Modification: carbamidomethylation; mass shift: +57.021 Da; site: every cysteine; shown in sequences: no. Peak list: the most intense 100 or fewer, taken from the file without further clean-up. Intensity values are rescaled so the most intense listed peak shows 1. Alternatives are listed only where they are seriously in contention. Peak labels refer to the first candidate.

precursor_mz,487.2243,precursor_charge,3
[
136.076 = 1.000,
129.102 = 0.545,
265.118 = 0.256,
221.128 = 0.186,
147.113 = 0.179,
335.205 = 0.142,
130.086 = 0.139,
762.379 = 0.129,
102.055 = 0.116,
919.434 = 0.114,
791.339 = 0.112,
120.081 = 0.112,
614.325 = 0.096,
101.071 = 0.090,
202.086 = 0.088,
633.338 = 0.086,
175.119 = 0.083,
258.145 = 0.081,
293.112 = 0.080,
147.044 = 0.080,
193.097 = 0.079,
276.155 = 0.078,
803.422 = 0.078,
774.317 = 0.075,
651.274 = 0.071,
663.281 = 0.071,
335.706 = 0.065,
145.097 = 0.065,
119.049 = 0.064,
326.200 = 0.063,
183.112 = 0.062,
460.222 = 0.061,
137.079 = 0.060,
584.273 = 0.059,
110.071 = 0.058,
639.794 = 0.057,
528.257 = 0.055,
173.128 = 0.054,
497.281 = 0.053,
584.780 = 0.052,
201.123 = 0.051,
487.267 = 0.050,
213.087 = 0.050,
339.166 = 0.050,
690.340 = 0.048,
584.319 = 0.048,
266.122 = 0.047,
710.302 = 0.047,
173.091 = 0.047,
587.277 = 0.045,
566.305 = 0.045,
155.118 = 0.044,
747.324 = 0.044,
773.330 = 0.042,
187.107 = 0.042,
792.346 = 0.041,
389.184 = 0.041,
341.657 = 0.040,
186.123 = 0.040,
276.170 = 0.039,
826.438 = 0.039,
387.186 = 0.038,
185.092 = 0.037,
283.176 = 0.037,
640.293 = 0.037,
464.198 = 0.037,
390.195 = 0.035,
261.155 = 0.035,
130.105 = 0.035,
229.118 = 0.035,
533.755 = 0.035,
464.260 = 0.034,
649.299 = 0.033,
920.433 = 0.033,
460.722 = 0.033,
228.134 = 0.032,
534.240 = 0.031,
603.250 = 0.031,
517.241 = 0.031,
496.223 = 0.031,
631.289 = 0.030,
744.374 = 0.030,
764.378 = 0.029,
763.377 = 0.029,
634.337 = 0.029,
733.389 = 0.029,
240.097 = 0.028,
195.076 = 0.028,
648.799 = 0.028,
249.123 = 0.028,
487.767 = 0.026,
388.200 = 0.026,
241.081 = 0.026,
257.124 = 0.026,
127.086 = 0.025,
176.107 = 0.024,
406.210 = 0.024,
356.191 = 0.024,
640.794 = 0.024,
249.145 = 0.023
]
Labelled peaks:
mz,ion
101.071,imm Q
102.055,imm E
120.081,imm F
129.102,y1-18
130.086,y1-17
130.105,y1-18+i
136.076,imm Y
137.079,imm Y+i
147.113,y1
258.145,y2-18
265.118,a2
266.122,a2+i
276.155,y2
293.112,b2
387.186,y3-18
460.222,y7^2
460.722,y7^2+i
533.755,y8^2
534.240,y4
584.273,y9^2
639.794,y10-18^2
640.293,y10-18^2+i
640.794,y10-18^2+2i
648.799,y10^2
649.299,y10^2+i
663.281,y5
773.330,y6-18
774.317,y6-17
791.339,y6
792.346,y6+i
919.434,y7
920.433,y7+i
Suggested sequence: YETFKQEEEEK (confident, 99%)
Chemical formula: C64H94N14O25
Calculated mass: 1458.6515 Da
Mass error: -0.3 ppm

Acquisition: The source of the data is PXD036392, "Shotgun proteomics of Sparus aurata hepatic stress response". The sample derives from Sparus aurata. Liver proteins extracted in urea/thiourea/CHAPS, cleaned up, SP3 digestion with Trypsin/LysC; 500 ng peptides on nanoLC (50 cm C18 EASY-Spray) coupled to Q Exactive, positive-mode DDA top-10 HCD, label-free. For digestion, trypsin was used. The mass spectrometer used for acquisition was Q Exactive.